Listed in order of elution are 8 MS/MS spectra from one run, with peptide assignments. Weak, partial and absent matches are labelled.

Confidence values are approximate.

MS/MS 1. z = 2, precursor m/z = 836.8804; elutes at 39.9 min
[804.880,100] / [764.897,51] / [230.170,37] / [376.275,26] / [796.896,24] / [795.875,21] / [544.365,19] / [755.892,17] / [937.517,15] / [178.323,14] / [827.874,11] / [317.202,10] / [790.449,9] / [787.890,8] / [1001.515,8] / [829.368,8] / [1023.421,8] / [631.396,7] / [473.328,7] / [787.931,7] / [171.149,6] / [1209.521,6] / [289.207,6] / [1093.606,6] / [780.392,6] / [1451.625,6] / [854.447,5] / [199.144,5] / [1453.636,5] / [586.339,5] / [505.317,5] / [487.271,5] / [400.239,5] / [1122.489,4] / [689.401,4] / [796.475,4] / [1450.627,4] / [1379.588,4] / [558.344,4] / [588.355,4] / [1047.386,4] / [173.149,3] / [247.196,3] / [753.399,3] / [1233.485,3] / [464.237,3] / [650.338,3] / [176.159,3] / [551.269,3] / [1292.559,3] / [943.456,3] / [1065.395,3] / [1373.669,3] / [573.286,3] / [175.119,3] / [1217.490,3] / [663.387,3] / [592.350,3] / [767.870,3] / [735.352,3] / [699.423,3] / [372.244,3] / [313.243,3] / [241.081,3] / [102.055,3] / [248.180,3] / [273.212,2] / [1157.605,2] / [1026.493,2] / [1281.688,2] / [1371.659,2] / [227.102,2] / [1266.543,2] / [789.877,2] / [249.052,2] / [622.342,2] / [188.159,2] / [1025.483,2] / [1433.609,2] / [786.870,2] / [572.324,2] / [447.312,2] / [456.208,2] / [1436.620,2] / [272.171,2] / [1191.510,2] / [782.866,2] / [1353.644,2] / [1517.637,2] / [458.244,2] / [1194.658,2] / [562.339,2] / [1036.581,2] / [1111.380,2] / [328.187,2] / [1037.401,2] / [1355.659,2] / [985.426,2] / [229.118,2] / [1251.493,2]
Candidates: {"(+229.16)-SM(+15.99)SVY(+79.97)C(+45.99)SPAK(+229.16)": "very strong"}
Monoisotopic mass: 1671.7477 Da
Measured neutral mass: 1671.746 Da
Labelled peaks: [(230.170, "cleaved tag"), (289.207, "a1"), (317.202, "b1"), (376.275, "y1"), (400.239, "b2-CH4SO"), (447.312, "y2"), (464.237, "b2"), (487.271, "b3-CH4SO"), (544.365, "y3"), (551.269, "b3"), (586.339, "b4-CH4SO"), (622.342, "a4"), (631.396, "y4"), (650.338, "b4"), (780.392, "y5"), (787.890, "precursor-H3PO4++"), (804.880, "precursor-CH4SO++"), (827.874, "precursor-H2O++"), (829.368, "b5-CH4SO"), (1023.421, "y6"), (1065.395, "b7-CH4SO"), (1111.380, "b7-H2O"), (1122.489, "y7"), (1191.510, "y8-H2O"), (1209.521, "y8"), (1233.485, "b9-CH4SO"), (1292.559, "y9-CH4SO")]

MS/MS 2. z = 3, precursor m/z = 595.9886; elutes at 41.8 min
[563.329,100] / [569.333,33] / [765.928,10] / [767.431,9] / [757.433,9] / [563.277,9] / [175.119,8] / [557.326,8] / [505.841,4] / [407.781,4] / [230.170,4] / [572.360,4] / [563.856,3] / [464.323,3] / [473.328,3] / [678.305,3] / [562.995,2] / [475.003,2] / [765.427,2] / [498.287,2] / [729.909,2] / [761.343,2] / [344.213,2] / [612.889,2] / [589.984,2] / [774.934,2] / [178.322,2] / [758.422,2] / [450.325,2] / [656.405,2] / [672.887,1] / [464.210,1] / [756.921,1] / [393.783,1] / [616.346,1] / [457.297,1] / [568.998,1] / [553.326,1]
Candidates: {"(+229.16)-NLK(+229.16)IT(+79.97)DVSSDR": "very strong"}
Monoisotopic mass: 1784.9439 Da
Measured neutral mass: 1784.944 Da
Labelled peaks: [(175.119, "y1"), (230.170, "cleaved tag"), (344.213, "b1"), (407.781, "b3++"), (457.297, "b2"), (464.210, "y4"), (464.323, "b4++"), (505.841, "b5-H3PO4++"), (563.277, "y5"), (563.329, "precursor-H3PO4+++"), (589.984, "precursor-H2O+++"), (612.889, "b7-H3PO4++"), (616.346, "y9-H3PO4++"), (656.405, "b8-H3PO4++"), (672.887, "y10-H3PO4++"), (678.305, "y6"), (757.433, "b10-H3PO4++"), (761.343, "y7-H3PO4")]

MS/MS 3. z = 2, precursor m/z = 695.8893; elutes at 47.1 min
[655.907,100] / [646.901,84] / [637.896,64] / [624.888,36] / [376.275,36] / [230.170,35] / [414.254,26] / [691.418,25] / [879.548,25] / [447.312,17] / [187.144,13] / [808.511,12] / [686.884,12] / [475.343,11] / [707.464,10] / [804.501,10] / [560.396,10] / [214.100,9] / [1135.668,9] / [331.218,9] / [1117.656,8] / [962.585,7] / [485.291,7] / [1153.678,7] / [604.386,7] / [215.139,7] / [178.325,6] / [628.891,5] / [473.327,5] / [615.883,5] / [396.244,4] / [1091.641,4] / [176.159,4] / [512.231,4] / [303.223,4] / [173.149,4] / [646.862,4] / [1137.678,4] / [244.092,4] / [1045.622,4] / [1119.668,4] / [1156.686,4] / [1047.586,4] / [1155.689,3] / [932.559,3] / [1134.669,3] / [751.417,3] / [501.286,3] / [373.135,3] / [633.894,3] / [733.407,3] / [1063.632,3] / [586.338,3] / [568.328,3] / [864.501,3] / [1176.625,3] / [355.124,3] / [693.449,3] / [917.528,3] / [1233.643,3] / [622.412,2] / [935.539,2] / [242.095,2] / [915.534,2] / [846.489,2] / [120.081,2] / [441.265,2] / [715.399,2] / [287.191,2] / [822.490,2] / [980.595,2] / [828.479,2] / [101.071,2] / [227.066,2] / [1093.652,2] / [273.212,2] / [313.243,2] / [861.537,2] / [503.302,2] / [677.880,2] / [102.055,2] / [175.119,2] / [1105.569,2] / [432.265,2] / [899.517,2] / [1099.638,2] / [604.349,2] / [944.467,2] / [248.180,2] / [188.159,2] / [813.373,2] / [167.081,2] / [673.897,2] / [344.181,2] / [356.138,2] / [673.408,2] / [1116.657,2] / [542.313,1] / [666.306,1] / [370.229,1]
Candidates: {"(+229.16)-TT(+79.97)ATFIAK(+229.16)": "strong"}
Monoisotopic mass: 1389.7675 Da
Measured neutral mass: 1389.764 Da
Labelled peaks: [(120.081, "imm F"), (230.170, "cleaved tag"), (303.223, "a1"), (331.218, "b1"), (376.275, "y1"), (396.244, "y5-NH3++"), (414.254, "b2-H3PO4"), (447.312, "y2"), (485.291, "b3-H3PO4"), (512.231, "b2"), (560.396, "y3"), (586.338, "b4-H3PO4"), (646.901, "precursor-H3PO4++"), (666.306, "b4-H2O"), (686.884, "precursor-H2O++"), (707.464, "y4"), (733.407, "b5-H3PO4"), (808.511, "y5"), (813.373, "b5-H2O"), (846.489, "b6-H3PO4"), (861.537, "y6-H2O"), (879.548, "y6"), (917.528, "b7-H3PO4"), (944.467, "b6"), (962.585, "y7-H3PO4")]

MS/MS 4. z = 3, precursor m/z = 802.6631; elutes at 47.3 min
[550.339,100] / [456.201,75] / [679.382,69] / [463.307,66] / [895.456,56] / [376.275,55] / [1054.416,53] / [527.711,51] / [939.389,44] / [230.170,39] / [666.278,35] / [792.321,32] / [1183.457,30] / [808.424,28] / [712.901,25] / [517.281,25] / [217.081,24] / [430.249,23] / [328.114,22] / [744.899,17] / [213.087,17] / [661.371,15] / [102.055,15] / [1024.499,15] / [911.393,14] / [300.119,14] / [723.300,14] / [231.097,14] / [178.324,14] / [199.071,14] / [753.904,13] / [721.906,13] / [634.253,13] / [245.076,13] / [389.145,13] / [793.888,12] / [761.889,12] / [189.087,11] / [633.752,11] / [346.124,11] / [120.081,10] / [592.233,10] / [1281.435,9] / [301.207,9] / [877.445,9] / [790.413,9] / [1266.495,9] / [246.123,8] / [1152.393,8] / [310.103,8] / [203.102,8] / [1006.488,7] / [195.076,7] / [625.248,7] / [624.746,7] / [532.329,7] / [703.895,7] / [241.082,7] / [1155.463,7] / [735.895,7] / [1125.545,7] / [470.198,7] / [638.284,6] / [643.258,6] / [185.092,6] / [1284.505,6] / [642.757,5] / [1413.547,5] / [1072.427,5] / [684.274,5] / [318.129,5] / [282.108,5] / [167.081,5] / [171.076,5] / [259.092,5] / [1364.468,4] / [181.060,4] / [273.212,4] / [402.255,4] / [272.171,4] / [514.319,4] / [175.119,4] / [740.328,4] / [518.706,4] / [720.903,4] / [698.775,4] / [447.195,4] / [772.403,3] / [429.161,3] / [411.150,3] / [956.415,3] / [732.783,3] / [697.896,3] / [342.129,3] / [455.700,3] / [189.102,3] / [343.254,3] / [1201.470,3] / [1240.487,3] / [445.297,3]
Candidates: {"(+229.16)-AESC(+45.99)GS(+79.97)FDETESEESSK(+229.16)": "very strong"}
Monoisotopic mass: 2404.9693 Da
Measured neutral mass: 2404.967 Da
Labelled peaks: [(102.055, "imm E"), (120.081, "imm F"), (189.087, "internal ES-CO"), (199.071, "internal ES-H2O"), (203.102, "internal ET-CO"), (213.087, "internal ET-H2O"), (217.081, "internal ES"), (230.170, "cleaved tag"), (231.097, "internal ET"), (241.082, "internal EE-H2O"), (245.076, "internal DE"), (259.092, "internal EE"), (273.212, "a1"), (300.119, "internal TES-H2O"), (301.207, "b1"), (318.129, "internal TES"), (328.114, "internal DET-H2O"), (346.124, "internal DET"), (376.275, "y1"), (402.255, "a2"), (430.249, "b2"), (445.297, "y2-H2O"), (463.307, "y2"), (517.281, "b3"), (532.329, "y3-H2O"), (550.339, "y3"), (638.284, "a4"), (661.371, "y4-H2O"), (666.278, "b4"), (679.382, "y4"), (723.300, "b5"), (790.413, "y5-H2O"), (792.321, "b6-H3PO4"), (808.424, "y5"), (877.445, "y6-H2O"), (895.456, "y6"), (939.389, "b7-H3PO4"), (1006.488, "y7-H2O"), (1024.499, "y7"), (1054.416, "b8-H3PO4"), (1125.545, "y8"), (1152.393, "b8"), (1183.457, "b9-H3PO4"), (1281.435, "b9"), (1284.505, "b10-H3PO4"), (1364.468, "b10-H2O"), (1413.547, "b11-H3PO4")]

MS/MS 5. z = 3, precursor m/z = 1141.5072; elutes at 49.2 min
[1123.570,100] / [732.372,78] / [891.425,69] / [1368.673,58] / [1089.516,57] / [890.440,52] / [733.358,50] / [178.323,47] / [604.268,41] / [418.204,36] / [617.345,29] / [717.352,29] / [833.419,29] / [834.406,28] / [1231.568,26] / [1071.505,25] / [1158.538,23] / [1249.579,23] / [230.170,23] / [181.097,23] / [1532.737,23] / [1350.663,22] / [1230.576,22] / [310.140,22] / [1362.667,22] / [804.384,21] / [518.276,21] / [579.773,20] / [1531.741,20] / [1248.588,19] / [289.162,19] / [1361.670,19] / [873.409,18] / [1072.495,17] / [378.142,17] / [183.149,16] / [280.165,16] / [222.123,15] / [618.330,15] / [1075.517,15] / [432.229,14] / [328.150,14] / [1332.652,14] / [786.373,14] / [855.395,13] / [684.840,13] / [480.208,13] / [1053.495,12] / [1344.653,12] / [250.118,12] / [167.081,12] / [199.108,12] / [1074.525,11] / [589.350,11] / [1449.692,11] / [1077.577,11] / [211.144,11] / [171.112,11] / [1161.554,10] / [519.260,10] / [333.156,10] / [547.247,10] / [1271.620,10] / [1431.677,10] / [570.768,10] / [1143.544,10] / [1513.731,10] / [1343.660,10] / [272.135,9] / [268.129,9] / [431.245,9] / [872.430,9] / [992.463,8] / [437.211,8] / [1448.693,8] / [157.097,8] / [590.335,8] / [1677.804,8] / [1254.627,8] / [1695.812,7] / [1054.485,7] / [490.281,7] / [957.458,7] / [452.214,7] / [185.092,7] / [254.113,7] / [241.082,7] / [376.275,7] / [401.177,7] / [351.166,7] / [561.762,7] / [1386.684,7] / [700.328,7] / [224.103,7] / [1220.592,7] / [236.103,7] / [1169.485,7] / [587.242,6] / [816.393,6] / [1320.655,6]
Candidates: {"(+229.16)-SNSVDTGPSSSLST(+79.97)PTEPLS(+79.97)PTSSLGEERN": "strong", "(+229.16)-SNSVDTGPSSSLS(+79.97)TPTEPLS(+79.97)PTSSLGEERN": "very weak", "(+229.16)-SNSVDTGPSSSLSTPT(+79.97)EPLS(+79.97)PTSSLGEERN": "very weak"}
Monoisotopic mass: 3421.5014 Da
Measured neutral mass: 3421.500 Da
Labelled peaks (top candidate): [(157.097, "internal PS-CO"), (167.081, "internal PS-H2O"), (171.112, "internal LG"), (181.097, "internal PT-H2O"), (183.149, "internal PL-CO"), (185.092, "internal PS"), (199.108, "internal PT"), (211.144, "internal PL"), (230.170, "cleaved tag"), (272.135, "y2-NH3"), (289.162, "y2"), (310.140, "internal PTE-H2O"), (328.150, "internal PTE"), (378.142, "internal PLS(+79.97)"), (401.177, "y3-NH3"), (418.204, "y3"), (431.245, "b2"), (437.211, "y8-H2O++"), (490.281, "a3"), (518.276, "b3"), (547.247, "y4"), (579.773, "y11-H3PO4++"), (587.242, "y5-NH3"), (589.350, "a4"), (604.268, "y5"), (617.345, "b4"), (684.840, "y13-H3PO4++"), (700.328, "y6-NH3"), (717.352, "y6"), (732.372, "b5"), (786.373, "y7-H2O"), (804.384, "y7"), (816.393, "b6-NH3"), (833.419, "b6"), (872.430, "b7-H2O"), (873.409, "b7-NH3"), (890.440, "b7"), (992.463, "y9"), (1071.505, "y10-H2O"), (1072.495, "y10-NH3"), (1074.525, "b9"), (1089.516, "y10"), (1143.544, "b10-H2O"), (1158.538, "y11-H3PO4"), (1161.554, "b10"), (1220.592, "a11"), (1230.576, "b11-H2O"), (1231.568, "b11-NH3"), (1248.588, "b11"), (1271.620, "y12-H3PO4"), (1343.660, "b12-H2O"), (1344.653, "b12-NH3"), (1361.670, "b12"), (1362.667, "b12 M+1"), (1368.673, "y13-H3PO4"), (1431.677, "b13-NH3"), (1448.693, "b13"), (1449.692, "b13 M+1"), (1531.741, "b14-H3PO4"), (1532.737, "b14-H3PO4 M+1"), (1695.812, "y16-H3PO4")]

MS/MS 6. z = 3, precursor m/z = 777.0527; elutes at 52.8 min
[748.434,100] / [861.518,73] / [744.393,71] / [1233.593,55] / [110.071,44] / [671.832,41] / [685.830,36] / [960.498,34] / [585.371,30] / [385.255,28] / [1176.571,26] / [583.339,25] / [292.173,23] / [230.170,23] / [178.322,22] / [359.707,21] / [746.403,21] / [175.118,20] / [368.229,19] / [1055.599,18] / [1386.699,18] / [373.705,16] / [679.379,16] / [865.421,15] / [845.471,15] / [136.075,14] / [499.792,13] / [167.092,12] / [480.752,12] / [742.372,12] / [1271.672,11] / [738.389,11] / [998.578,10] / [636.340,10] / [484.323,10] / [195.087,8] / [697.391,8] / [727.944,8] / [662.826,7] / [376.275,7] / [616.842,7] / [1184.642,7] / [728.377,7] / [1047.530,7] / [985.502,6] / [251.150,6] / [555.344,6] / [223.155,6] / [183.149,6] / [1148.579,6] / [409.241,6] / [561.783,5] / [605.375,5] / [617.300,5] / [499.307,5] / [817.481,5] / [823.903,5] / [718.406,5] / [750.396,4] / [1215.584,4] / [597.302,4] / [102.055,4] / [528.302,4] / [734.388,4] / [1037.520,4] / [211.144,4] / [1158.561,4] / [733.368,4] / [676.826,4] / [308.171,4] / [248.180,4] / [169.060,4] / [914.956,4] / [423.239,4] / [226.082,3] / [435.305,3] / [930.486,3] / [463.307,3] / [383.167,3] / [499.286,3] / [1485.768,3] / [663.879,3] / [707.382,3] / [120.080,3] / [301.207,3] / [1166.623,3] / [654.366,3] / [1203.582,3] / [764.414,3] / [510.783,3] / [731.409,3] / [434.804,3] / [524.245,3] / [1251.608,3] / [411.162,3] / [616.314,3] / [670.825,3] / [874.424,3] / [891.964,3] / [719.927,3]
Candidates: {"(+42.01)-S(+79.97)GGK(+229.16)YVDSEGHLYTVPIR": "very strong"}
Monoisotopic mass: 2328.1354 Da
Measured neutral mass: 2328.136 Da
Labelled peaks: [(102.055, "imm E"), (110.071, "imm H"), (136.075, "imm Y"), (167.092, "internal GH-CO"), (169.060, "b2-H3PO4"), (175.118, "y1"), (183.149, "internal PI-CO"), (195.087, "internal GH"), (211.144, "internal PI"), (223.155, "internal HL-CO"), (226.082, "b3-H3PO4"), (230.170, "cleaved tag"), (251.150, "internal HL"), (292.173, "b4-H3PO4++"), (308.171, "internal GHL"), (368.229, "y3-NH3"), (373.705, "b5-H3PO4++"), (385.255, "y3"), (411.162, "internal SEGH"), (423.239, "b6-H3PO4++"), (480.752, "b7-H3PO4++"), (484.323, "y4"), (499.792, "y8++"), (528.302, "y9++"), (583.339, "b4-H3PO4"), (585.371, "y5"), (617.300, "b10-H3PO4++"), (636.340, "y11++"), (685.830, "b11-H3PO4++"), (707.382, "y17+++"), (731.409, "y6-NH3"), (734.388, "y13-H2O++"), (742.372, "b12-H3PO4++"), (744.393, "precursor-H3PO4+++"), (746.403, "b5-H3PO4"), (748.434, "y6"), (823.903, "b13-H3PO4++"), (845.471, "b6-H3PO4"), (861.518, "y7"), (874.424, "b14-H3PO4++"), (960.498, "b7-H3PO4"), (998.578, "y8"), (1047.530, "b8-H3PO4"), (1055.599, "y9"), (1166.623, "y10-H2O"), (1176.571, "b9-H3PO4"), (1184.642, "y10"), (1233.593, "b10-H3PO4"), (1271.672, "y11"), (1386.699, "y12"), (1485.768, "y13")]

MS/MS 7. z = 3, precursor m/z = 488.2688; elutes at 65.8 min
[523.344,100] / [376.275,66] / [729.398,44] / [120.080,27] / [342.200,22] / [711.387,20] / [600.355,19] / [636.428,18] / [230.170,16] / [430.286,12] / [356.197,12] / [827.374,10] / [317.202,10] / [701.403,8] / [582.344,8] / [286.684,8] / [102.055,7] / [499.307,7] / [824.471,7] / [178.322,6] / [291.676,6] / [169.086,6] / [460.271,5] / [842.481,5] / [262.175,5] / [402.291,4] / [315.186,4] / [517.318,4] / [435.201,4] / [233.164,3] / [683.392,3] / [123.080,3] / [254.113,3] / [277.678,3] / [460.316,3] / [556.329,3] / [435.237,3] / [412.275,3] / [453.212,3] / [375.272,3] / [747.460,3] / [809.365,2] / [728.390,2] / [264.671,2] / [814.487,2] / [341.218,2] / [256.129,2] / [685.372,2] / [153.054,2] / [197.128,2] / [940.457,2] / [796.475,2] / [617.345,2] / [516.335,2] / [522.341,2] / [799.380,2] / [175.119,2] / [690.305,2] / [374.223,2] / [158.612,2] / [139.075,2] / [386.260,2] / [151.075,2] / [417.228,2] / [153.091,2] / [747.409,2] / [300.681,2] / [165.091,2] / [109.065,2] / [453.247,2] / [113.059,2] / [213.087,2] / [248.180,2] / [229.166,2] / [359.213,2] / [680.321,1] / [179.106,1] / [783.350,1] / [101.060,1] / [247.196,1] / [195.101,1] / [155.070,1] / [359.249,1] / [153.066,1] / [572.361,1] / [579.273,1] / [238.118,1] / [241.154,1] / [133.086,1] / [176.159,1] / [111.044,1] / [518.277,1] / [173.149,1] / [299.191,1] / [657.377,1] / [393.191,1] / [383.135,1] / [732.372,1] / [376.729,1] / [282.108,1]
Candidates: {"(+229.16)-SLST(+79.97)ELFK(+229.16)": "very weak", "(+229.16)-SLST(+79.97)EIFK(+229.16)": "very weak", "(+229.16)-SLS(+79.97)TELFK(+229.16)": "very weak"}
Measured neutral mass: 1461.785 Da
Labelled peaks (top candidate): [(102.055, "imm E"), (120.080, "imm F"), (230.170, "cleaved tag"), (262.175, "y2++"), (317.202, "b1"), (359.249, "y1-NH3"), (376.275, "y1"), (402.291, "a2"), (412.275, "b2-H2O"), (430.286, "b2"), (499.307, "b3-H2O"), (517.318, "b3"), (523.344, "y2"), (600.355, "b4-H3PO4"), (636.428, "y3"), (680.321, "b4-H2O"), (729.398, "b5-H3PO4"), (747.460, "y4-H2O"), (799.380, "a5"), (809.365, "b5-H2O"), (827.374, "b5"), (842.481, "b6-H3PO4"), (940.457, "b6")]

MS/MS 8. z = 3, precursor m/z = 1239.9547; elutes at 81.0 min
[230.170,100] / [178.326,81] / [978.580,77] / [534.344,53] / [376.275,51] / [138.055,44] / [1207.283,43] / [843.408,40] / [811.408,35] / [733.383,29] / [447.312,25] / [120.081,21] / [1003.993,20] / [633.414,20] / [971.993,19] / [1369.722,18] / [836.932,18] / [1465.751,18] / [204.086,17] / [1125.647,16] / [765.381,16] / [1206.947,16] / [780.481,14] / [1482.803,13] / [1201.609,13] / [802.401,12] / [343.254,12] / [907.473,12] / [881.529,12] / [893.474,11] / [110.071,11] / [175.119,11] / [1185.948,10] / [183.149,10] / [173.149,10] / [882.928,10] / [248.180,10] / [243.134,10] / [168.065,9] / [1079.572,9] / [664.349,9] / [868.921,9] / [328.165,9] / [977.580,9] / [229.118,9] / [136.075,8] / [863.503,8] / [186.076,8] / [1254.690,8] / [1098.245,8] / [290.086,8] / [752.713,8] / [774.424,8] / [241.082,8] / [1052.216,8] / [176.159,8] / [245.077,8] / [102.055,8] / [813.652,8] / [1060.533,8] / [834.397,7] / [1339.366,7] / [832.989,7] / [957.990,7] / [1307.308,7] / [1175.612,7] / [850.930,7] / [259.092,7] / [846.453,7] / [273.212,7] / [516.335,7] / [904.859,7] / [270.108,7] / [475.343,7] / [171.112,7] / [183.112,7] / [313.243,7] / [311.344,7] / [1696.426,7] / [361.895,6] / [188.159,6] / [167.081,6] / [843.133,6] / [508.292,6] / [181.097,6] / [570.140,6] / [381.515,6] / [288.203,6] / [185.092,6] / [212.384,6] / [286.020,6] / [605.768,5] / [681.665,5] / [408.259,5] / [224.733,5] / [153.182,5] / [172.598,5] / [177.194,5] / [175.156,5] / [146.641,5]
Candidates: {"(+229.16)-M(+15.99)K(+229.16)ESETFSDSS(+79.97)PIEIIDEFPTFVSAK(+229.16)": "strong", "(+229.16)-M(+15.99)K(+229.16)ESETFSDS(+79.97)SPIEIIDEFPTFVSAK(+229.16)": "very weak"}
Monoisotopic mass: 3716.8393 Da
Measured neutral mass: 3716.842 Da
Labelled peaks (top candidate): [(102.055, "imm E"), (120.081, "imm F"), (230.170, "cleaved tag"), (376.275, "y1"), (447.312, "y2"), (516.335, "y3-H2O"), (534.344, "y3"), (633.414, "y4"), (664.349, "b7++"), (765.381, "b9++"), (780.481, "y5"), (843.408, "b11-H3PO4++"), (863.503, "b3"), (881.529, "y6"), (978.580, "y7"), (1079.572, "b5"), (1125.647, "y8"), (1207.283, "precursor-H3PO4+++"), (1254.690, "y9"), (1369.722, "y10"), (1465.751, "b9-CH4SO"), (1482.803, "y11")]

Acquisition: This one is from Mus musculus. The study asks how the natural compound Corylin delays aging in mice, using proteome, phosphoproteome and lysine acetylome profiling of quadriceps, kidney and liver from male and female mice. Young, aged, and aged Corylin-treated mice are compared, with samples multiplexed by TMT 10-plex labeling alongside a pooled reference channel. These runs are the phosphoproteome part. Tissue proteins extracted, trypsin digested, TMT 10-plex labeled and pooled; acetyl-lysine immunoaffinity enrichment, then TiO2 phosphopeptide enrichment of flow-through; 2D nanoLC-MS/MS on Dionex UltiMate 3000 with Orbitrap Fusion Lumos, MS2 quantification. Conditions of this sample: strain: C57BL/6J; material: quadriceps muscle; extract: TiO2 phosphopeptide enrichment (acetyl-lysine flow-through); sex: female; mixed groups: young, aged, aged + Corylin, pooled reference. Proteins were proteolysed with trypsin. Tandem mass spectra were obtained on Orbitrap Fusion Lumos.